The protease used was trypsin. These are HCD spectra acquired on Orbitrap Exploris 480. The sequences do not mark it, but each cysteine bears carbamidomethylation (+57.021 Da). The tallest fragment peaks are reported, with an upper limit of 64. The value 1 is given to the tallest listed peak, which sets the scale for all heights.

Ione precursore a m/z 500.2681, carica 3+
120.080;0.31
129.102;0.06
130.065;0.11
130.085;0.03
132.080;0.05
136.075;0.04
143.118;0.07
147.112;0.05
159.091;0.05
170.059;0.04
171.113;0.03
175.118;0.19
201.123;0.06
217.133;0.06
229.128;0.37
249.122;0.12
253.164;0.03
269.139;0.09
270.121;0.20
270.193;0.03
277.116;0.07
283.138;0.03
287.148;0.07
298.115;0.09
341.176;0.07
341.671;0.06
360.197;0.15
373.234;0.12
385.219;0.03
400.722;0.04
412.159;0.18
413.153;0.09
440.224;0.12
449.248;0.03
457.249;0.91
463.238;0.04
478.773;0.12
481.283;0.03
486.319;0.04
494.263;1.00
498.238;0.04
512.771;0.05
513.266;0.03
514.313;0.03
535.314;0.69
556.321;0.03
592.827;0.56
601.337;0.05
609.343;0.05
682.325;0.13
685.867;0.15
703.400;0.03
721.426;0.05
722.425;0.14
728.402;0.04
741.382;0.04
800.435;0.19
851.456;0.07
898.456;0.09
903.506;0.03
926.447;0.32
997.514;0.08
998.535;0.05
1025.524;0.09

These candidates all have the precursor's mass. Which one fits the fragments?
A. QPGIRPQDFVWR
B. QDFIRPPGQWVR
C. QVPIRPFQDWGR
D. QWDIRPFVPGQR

Chosen: D (QWDIRPFVPGQR).

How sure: near certain, 99%
Peak annotations: 120.080 (immonium F) | 159.091 (immonium W) | 175.118 (y1) | 229.128 (y4++) | 270.193 (internal IR) | 283.138 (internal PGQ) | 287.148 (a2) | 298.115 (b2-NH3) | 341.176 (b5-H2O++) | 341.671 (b5-NH3++) | 360.197 (y3) | 385.219 (internal DIR) | 400.722 (y7++) | 412.159 (b3-H2O) | 440.224 (y4-NH3) | 457.249 (y4) | 463.238 (b7-H2O++) | 478.773 (y8++) | 494.263 (precursor-H2O+++) | 512.771 (b8-H2O++) | 513.266 (b8-NH3++) | 514.313 (internal IRPF) | 535.314 (y9++) | 556.321 (y5) | 592.827 (y10++) | 682.325 (b5-NH3) | 685.867 (y11++) | 800.435 (y7) | 926.447 (b7-NH3) | 1025.524 (b8-NH3)